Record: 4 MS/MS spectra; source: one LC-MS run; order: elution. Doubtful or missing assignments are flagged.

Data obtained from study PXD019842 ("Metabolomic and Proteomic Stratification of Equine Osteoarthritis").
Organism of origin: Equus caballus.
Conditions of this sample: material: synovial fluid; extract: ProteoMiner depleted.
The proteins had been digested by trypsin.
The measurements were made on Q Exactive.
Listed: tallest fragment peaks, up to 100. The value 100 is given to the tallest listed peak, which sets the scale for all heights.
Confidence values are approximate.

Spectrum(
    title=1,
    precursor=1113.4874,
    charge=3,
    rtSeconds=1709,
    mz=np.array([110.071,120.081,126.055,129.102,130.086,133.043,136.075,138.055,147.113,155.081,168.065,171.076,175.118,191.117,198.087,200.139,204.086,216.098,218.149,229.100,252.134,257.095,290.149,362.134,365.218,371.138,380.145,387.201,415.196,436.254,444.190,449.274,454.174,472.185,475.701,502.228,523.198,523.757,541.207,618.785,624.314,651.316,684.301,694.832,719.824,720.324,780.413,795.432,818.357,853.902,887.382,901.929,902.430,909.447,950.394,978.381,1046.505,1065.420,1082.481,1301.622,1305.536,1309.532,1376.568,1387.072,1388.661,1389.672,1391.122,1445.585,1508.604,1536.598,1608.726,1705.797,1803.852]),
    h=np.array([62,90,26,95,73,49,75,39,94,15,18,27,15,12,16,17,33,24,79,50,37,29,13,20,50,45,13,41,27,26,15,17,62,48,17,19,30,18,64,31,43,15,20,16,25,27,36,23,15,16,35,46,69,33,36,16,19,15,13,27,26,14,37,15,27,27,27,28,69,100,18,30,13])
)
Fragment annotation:
  110.071 H immonium
  120.081 F immonium
  129.102 y1-H2O
  130.086 y1-NH3
  133.043 C(cam) immonium
  136.075 Y immonium
  147.113 y1
  155.081 internal PG
  198.087 internal NT-H2O
  200.139 y2-H2O
  216.098 internal NT
  218.149 y2
  229.100 a2
  252.134 internal PPG
  257.095 b2
  290.149 internal AFA
  365.218 y3
  371.138 b3
  415.196 internal PPGY
  436.254 y4
  444.190 a4
  454.174 b4-H2O
  472.185 b4
  502.228 internal PPGYS
  523.757 y10²⁺
  541.207 b5-H2O
  624.314 y6
  651.316 y13²⁺
  694.832 y14²⁺
  780.413 y8
  901.929 y18²⁺
  902.430 y18²⁺ 13C
  909.447 y9
  1046.505 y10
  1301.622 y13
  1305.536 b11
  1376.568 b12
  1388.661 y14
  1389.672 y14 13C
  1508.604 a13
  1536.598 b13
  1705.797 y17
Likeliest peptide: C(+39.99)INTSPGFRC(+57.02)EAC(+57.02)PPGYSGPTHEGVGMAFAK
Certainty: medium

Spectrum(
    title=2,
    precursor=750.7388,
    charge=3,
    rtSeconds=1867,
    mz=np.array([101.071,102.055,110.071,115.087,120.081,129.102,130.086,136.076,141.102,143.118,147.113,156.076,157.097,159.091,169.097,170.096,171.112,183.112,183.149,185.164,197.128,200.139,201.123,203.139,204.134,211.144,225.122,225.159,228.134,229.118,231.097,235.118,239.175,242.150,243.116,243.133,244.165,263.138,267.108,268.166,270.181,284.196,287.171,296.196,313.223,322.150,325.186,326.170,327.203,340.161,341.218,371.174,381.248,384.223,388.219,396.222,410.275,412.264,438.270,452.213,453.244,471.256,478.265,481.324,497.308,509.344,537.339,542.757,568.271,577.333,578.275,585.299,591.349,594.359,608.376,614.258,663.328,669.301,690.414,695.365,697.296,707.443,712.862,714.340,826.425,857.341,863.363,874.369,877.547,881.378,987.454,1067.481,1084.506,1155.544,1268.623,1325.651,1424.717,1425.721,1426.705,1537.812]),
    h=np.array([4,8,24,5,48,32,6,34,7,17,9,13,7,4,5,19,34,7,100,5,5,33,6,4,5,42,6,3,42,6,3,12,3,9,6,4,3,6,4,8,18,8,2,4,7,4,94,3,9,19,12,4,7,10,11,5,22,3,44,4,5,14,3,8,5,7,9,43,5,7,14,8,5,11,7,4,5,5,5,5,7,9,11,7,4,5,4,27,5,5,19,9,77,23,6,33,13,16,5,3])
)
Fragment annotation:
  102.055 E immonium
  129.102 y1-H2O
  130.086 y1-NH3
  143.118 a1
  147.113 y1
  171.112 b1
  200.139 a2
  204.134 y2
  228.134 b2
  313.223 a3
  341.218 b3
  388.219 y4
  410.275 a4
  438.270 b4
  877.547 b8
Likeliest peptide: (+57.02)-LGLPINIVGLAPLC(+57.02)ENMPSGK
Certainty: very low

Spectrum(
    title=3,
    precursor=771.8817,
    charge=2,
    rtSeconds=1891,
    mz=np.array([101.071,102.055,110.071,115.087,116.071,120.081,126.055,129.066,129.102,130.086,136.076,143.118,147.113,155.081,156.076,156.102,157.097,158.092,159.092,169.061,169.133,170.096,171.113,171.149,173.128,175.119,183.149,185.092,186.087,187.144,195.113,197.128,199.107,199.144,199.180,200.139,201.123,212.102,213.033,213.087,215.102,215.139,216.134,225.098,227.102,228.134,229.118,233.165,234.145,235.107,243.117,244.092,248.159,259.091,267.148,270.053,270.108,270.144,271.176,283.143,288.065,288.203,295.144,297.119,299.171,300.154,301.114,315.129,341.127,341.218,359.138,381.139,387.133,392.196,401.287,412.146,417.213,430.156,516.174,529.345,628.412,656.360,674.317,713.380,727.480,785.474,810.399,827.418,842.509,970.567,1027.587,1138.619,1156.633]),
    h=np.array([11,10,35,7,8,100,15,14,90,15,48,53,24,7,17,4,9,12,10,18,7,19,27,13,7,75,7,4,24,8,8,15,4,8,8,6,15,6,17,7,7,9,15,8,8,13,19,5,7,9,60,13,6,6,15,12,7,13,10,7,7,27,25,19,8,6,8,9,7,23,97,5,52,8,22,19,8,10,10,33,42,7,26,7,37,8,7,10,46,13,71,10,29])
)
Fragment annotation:
  101.071 Q immonium
  102.055 E immonium
  158.092 y1-NH3
  175.119 y1
  213.033 b2-H2O
  270.053 b3-H2O
  271.176 y2-NH3
  288.065 b3
  288.203 y2
  297.119 internal EGQ-H2O
  301.114 internal GQD
  315.129 internal EGQ
  341.218 internal VQL
  359.138 a4
  387.133 b4
  401.287 y3
  430.156 internal EGQD
  516.174 b5
  529.345 y4
  628.412 y5
  727.480 y6
  842.509 y7
  970.567 y8
  1027.587 y9
  1138.619 y10-H2O
  1156.633 y10
Likeliest peptide: C(+39.99)SGVEGQDVVQLLR
Certainty: medium

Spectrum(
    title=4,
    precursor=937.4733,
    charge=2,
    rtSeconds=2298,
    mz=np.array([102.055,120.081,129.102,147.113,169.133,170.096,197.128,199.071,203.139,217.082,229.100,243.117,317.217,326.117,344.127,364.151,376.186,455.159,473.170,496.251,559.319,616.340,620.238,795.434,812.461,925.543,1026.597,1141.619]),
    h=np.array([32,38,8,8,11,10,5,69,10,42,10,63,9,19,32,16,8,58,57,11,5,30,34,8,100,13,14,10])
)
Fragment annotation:
  102.055 E immonium
  120.081 F immonium
  129.102 y1-H2O
  147.113 y1
  169.133 internal PV-CO
  197.128 internal PV
  199.071 internal SE-H2O
  217.082 internal SE
  229.100 a2
  317.217 y3
  326.117 b3-H2O
  344.127 b3
  364.151 internal SEF
  376.186 internal FLD
  455.159 b4-H2O
  473.170 b4
  496.251 internal PVGNQ
  559.319 y5
  616.340 y6
  620.238 b5
  795.434 y8-NH3
  812.461 y8
  925.543 y9
  1026.597 y10
  1141.619 y11
Likeliest peptide: C(+39.99)LSEFLDTLPVGNQGLK
Certainty: medium